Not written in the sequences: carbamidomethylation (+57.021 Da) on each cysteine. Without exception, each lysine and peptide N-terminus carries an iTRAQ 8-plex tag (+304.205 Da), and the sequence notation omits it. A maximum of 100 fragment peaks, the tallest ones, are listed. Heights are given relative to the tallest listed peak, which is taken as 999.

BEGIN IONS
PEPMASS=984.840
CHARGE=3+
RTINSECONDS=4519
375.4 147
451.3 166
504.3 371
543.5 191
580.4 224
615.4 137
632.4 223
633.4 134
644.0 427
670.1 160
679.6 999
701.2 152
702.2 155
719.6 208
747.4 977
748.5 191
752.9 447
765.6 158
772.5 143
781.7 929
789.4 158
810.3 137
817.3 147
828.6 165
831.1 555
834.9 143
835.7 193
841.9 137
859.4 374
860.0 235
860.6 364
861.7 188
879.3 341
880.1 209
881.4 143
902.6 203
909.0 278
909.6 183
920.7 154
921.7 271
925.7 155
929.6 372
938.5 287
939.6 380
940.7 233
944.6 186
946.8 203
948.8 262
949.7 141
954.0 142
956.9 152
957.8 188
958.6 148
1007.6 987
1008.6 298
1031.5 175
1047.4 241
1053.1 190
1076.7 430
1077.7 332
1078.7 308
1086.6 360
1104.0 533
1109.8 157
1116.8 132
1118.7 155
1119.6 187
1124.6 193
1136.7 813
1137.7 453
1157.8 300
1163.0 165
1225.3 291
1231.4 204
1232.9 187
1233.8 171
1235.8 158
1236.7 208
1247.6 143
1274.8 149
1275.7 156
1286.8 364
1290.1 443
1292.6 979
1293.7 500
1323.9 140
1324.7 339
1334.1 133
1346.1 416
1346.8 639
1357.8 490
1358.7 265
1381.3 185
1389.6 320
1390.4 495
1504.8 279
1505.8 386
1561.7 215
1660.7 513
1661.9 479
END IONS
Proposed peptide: SLTLGYM[+15.9949]AEAFGVGVEFIDQELSR, 99%
Monoisotopic mass: 2951.4893 Da
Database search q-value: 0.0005
From protein: 26S proteasome non-ATPase regulatory subunit 6 (Psmd6, Q6PCT9)
Measured neutral mass: 2951.498 Da
Ions assigned:
375.4 → y3
504.3 → y4
632.4 → y5
747.4 → y6
1007.6 → y8
1136.7 → y9
1235.8 → y10
1292.6 → y11
719.6 → b4
939.6 → b6
1086.6 → b7
1157.8 → b8
1286.8 → b9
1357.8 → b10
1504.8 → b11
1561.7 → b12
781.7 → b12++
831.1 → b13++
859.4 → b14++
909.0 → b15++
1047.4 → b17++
1104.0 → b18++
1225.3 → b20++
1290.1 → b21++
1346.1 → b22++
1389.6 → b23++
1119.6 → y9-NH3
772.5 → b12-H2O++
940.7 → b6 isotope
1008.6 → y8 isotope
1137.7 → y9 isotope
1293.7 → y11 isotope
1358.7 → b10 isotope

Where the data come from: Organism: Rattus rattus. Experimental condition: material: INS-1E insulinoma cells; strain: INS-1E. Protease for the digest: trypsin. Instrument and fragmentation method: LTQ Orbitrap Velos, CID. Expect fragment mass errors of up to 0.5 m/z.